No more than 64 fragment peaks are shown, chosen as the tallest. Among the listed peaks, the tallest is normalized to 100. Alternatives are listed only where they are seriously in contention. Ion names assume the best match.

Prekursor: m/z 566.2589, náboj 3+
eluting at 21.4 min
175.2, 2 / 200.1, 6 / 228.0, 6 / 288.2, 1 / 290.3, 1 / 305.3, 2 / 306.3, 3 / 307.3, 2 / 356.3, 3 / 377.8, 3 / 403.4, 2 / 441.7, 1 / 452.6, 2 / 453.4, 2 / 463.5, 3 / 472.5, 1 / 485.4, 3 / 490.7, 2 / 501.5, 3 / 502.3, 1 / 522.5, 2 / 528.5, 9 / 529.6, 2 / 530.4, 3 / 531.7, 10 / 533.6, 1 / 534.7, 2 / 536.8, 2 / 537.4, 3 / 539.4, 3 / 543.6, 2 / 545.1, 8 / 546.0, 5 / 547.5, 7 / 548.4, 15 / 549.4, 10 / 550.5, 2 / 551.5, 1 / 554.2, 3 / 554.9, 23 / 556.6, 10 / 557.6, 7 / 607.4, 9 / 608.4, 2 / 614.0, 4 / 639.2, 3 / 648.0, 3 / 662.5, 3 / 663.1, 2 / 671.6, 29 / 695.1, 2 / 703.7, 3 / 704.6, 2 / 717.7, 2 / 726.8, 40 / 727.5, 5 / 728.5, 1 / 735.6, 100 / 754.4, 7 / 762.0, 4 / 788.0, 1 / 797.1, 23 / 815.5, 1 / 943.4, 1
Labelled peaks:
mz,ion
175.2,y_1
200.1,a_2
228.0,b_2
356.3,b_3
403.4,y_3
485.4,y_8(2+)
528.5,y_13(3+)
607.4,y_5
608.4,y_5 iso1
614.0,y_10(2+)
648.0,b_11(2+)
671.6,y_11(2+)
726.8,y_12-H2O(2+) or y_12-NH3(2+)
735.6,y_12(2+)
754.4,y_6
762.0,b_13(2+)
815.5,b_7
First choice: NLQDKESQM[Oxidation]GM[Oxidation]IDR 99%
Modified residues: oxidation on M9 and oxidation on M11
Formula: C66H113N21O27S2
Mass error: -0.4 ppm
Measured neutral mass: 1695.755 Da
Residues whose order the peaks leave open: K5-E6, G10-M11, I12-D13

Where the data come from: Source species: Bacteroides thetaiotaomicron. Sample details: strain: 3731. The protease used was trypsin. Spectra were acquired by CID fragmentation; the instrument was LTQ Orbitrap Classic. Fragment m/z values are accurate only to about 0.5.